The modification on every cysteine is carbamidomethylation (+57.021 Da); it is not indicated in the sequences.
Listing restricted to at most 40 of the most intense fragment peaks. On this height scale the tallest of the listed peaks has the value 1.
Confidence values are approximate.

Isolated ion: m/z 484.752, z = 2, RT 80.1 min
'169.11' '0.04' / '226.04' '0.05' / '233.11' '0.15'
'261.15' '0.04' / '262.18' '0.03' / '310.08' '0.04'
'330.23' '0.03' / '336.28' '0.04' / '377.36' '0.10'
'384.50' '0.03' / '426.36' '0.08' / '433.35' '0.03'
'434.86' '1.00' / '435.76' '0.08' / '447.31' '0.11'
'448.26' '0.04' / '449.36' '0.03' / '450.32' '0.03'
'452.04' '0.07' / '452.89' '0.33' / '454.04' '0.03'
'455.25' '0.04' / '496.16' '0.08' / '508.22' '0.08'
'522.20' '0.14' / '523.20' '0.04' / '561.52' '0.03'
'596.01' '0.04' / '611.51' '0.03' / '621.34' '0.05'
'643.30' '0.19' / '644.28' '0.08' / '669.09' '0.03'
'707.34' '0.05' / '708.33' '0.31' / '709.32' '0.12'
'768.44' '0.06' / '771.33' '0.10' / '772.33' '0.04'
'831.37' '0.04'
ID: M(ox)IWWANK(+4)
Probability correct: 0.35
Competing matches: none
Measured neutral mass: 967.489 Da
Peak identities: 233.11 [a2], 261.15 [b2], 336.28 [y3], 447.31 [b3], 448.26 [b3+i], 522.20 [y4], 523.20 [y4+i], 708.33 [y5], 709.32 [y5+i]

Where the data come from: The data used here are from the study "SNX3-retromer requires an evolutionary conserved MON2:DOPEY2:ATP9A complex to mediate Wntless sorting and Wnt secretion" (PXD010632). Sample species: Homo sapiens. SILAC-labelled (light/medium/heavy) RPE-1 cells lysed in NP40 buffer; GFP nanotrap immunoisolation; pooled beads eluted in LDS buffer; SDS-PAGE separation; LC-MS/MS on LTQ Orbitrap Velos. Conditions of this sample: strain: RPE-1; material: cell lysate; extract: GFP nanotrap immunoprecipitation; silac channels: GFP (light), GFP-SNX3 (medium), GFP-SNX12 (heavy). Digestion: trypsin. How were the spectra acquired? On LTQ Orbitrap Velos, using CID. Fragment masses are of low resolution, good to about 0.5 m/z.